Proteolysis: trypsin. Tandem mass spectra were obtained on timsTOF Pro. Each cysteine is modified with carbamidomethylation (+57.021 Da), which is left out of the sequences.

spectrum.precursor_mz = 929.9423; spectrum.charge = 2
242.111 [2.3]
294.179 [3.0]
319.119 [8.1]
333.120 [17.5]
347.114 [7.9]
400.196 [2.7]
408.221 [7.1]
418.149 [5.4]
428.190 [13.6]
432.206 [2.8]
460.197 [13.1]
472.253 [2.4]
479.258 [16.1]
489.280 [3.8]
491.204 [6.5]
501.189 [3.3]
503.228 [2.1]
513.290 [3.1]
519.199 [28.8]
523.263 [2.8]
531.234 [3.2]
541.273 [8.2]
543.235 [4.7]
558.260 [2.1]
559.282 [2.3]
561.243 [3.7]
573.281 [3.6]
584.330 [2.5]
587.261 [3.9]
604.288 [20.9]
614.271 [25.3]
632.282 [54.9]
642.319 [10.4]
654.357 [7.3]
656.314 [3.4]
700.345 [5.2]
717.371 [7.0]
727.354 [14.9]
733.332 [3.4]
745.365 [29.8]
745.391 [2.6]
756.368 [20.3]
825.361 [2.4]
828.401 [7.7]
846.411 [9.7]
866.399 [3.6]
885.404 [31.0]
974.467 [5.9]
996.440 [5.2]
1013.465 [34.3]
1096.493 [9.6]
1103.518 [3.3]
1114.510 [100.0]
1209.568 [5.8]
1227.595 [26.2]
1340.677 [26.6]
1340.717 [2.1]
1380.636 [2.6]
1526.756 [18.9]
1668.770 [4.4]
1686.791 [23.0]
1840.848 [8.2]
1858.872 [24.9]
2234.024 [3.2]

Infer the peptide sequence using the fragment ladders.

The precursor, m/z 929.9423 with charge state 2+, has neutral mass 1857.870 Da.

y ions read from the C-terminal end; the starting point is water plus a proton (19.018):
y2 294.179: +275.161 = a gap that may be F + K (this step gives no order)
y(n) 408.221: +114.042 = a gap consistent with N, or G + G
y(n) 479.258: +71.037 = A
y(n) 642.319: +163.061 = Y
y(n) 756.368: +114.049 = N
y(n) 885.404: +129.036 = E
y(n) 1013.465: +128.061 = Q
y(n) 1114.510: +101.045 = T
y(n) 1227.595: +113.085 = L/I
y(n) 1340.677: +113.082 = L/I
y(n) 1526.756: +186.079 = W
y(n) 1686.791: +160.035 = C(+57.02)
Remainder from the last y ion to MH+: 172.09 = a gap that may be A + T (this step gives no order)

b ladder, read from the N-terminal end, beginning with a proton (1.007):
b(n) 333.120: +332.113 = a gap, left open
b(n) 519.199: +186.079 = W
b(n) 632.282: +113.083 = L/I
b(n) 745.365: +113.083 = L/I
b(n) 846.411: +101.046 = T
b(n) 974.467: +128.056 = Q
b(n) 1103.518: +129.051 = E

Combined: [172.09]CWLLTQENYA[114.042][275.161]. These steps give only the mass of each gap. Each L may be isoleucine.

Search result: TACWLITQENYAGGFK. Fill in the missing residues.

Gap 172.09 -> TA (172.085)
Gap 114.042 -> GG (114.043)
Gap 275.161 -> FK (275.163)
Peptide mass: 1857.872 Da (calculated).

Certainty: 0.99
Assignments:
y_10 1114.510
b_5 632.282
y_9 1013.465
y_8 885.404
b_6 745.365
b_4 519.199
y_12 1340.677
y_11 1227.595
b_5-H2O 614.271
prec 1858.872
y_14 1686.791
a_5 604.288
y_7 756.368
y_13 1526.756
b_3 333.120
y_5 479.258
b_6-H2O 727.354
internal CWL 460.197
y_6 642.319
b_7 846.411
y_10-H2O 1096.493
internal CW-CO 319.119
internal CW 347.114
b_7-H2O 828.401
y_4 408.221
a_6 717.371
a_4 491.204
b_8 974.467
internal ACW 418.149
y_9-NH3 996.440
y_14-H2O 1668.770
internal CWLI 573.281
b_4-H2O 501.189
b_9 1103.518
internal ACWL 531.234
y_2 294.179